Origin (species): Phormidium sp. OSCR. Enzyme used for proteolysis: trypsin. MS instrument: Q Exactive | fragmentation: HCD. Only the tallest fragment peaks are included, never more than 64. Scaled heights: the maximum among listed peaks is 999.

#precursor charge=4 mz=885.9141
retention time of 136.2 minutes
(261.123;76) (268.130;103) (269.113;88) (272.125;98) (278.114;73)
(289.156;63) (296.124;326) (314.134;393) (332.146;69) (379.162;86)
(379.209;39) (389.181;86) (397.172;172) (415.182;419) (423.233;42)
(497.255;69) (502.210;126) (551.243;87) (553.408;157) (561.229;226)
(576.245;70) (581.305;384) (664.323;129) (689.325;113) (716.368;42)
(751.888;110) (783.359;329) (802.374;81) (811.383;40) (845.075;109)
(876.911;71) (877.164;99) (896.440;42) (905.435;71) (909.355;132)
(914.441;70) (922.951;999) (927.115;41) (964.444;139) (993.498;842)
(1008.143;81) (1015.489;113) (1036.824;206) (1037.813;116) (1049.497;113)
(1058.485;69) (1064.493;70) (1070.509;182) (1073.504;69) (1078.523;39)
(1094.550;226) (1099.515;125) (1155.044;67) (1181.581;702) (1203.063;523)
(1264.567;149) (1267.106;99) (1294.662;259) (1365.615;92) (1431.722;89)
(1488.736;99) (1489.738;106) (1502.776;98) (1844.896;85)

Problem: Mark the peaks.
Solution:
internal PY: 261.123
b3-H2O: 314.134
b3: 332.146
internal PYQ: 389.181
b4-H2O: 415.182
y3: 423.233
y9++: 497.255
b5-H2O: 502.210
internal PQMGH: 551.243
internal PYQGD: 561.229
y5: 581.305
internal PQMGHL: 664.323
y13++: 716.368
y7: 783.359
y22+++: 802.374
y23+++: 845.075
y8: 896.440
b8: 909.355
y17-NH3++: 914.441
y17++: 922.951
y25+++: 927.115
y9: 993.498
y28+++: 1036.824
y20-NH3++: 1064.493
y29+++: 1070.509
y10: 1094.550
y30+++: 1099.515
y11: 1181.581
y22++: 1203.063
y23++: 1267.106
y12: 1294.662
y13: 1431.722
y14: 1488.736
y14 iso1: 1489.738
y17: 1844.896

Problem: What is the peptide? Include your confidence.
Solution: [+42.0106]-TTSTSNQM[+15.9949]VKPYQGDPQMGHLSTPISDSAFTR, probability 0.99

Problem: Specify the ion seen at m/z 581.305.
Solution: It is y5 at m/z 581.305: the last 5 residues (SAFTR), charge 1+.

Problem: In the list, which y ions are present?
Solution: y3, y5, y7, y8, y9, y10, y11, y12, y13, y14, y17, y22, y23, y25, y28, y29 and y30.